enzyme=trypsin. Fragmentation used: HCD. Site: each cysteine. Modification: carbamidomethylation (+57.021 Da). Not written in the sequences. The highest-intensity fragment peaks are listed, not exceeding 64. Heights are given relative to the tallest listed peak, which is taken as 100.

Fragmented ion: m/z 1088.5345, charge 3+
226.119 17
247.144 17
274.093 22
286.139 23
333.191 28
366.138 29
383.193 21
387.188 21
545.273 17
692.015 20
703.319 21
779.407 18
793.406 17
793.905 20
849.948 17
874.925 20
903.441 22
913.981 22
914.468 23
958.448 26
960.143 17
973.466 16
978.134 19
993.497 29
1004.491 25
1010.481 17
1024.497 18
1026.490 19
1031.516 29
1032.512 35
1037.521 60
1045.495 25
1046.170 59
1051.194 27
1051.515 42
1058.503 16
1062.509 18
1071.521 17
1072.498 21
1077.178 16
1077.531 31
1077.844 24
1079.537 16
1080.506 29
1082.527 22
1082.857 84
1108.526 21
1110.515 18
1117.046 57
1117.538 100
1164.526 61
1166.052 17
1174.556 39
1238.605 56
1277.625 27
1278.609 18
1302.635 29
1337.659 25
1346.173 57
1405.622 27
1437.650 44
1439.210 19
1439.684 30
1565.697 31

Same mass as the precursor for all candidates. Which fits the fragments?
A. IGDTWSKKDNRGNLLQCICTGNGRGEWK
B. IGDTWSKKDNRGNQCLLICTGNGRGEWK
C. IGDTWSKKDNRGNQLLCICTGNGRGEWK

The answer is IGDTWSKKDNRGNLLQCICTGNGRGEWK, option A. Ion types: b and y; matched: 19 for A, 14 for B and 16 for C.

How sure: confident, 99%
Marked peaks: 1117.538 is y19²⁺ M+1, 1082.857 is precursor-NH3³⁺, 1164.526 is y10, 1346.173 is y23²⁺, 1117.046 is y19²⁺, 1238.605 is y21²⁺, 1437.650 is y12, 1051.515 is y18-NH3²⁺, 1174.556 is y20²⁺, 1032.512 is b9 M+1, 1565.697 is y13, 1302.635 is y22²⁺, 1031.516 is b9, 333.191 is y2, 1277.625 is y11, 1004.491 is y9, 1337.659 is y23-NH3²⁺, 286.139 is b3, 1082.527 is precursor-H2O³⁺, 913.981 is b16²⁺, 903.441 is y8, 1108.526 is y19-NH3²⁺, 387.188 is b4, 793.905 is b14²⁺ M+1, 1439.210 is y24²⁺, 793.406 is b14²⁺, 849.948 is b15²⁺, 1166.052 is y20-NH3²⁺, 973.466 is y17-NH3²⁺